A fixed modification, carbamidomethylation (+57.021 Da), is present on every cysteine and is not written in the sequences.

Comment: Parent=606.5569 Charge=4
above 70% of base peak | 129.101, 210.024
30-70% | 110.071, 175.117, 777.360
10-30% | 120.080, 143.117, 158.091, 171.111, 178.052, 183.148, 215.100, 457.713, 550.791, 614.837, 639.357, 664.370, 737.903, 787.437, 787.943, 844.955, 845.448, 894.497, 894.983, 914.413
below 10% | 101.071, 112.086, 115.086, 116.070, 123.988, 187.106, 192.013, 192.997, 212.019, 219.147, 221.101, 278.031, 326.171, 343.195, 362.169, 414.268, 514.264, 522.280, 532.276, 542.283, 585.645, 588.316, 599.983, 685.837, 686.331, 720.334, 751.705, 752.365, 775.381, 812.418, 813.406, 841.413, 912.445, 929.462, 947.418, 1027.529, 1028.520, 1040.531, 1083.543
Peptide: VAEQLRDAGAKADALHGGMTQGAR (highly likely)
Chemical formula: C99H167N35O34S; Theoretical neutral mass: 2422.2135 Da; Precursor error: -6.2 ppm; Explained intensity: 29%; Backbone bonds with an ion: 8 of 23; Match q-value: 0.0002; Taxon: Streptomyces coelicolor; Observed mass: 2422.198 Da; Residues the ladder does not order: E3-D7, A8-L15, G18-M19, T20-A23
Labelled peaks:
101.071 immonium Q
110.071 immonium H
112.086 immonium R-NH3
143.117 a2
158.091 y1-NH3
171.111 b2
175.117 y1
457.713 y9²⁺
532.276 y5
720.334 y7
751.705 y22³⁺
775.381 y23³⁺
777.360 y8
812.418 b7
914.413 y9

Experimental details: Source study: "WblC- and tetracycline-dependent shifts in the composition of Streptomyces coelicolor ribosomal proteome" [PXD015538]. The sample material stems from Streptomyces coelicolor A3(2). Sample conditions: strain: A3(2); material: 70S ribosome fraction; genotype: wild type; treatment: untreated. Digestion was done with trypsin. How were the spectra acquired? On Q Exactive, using HCD.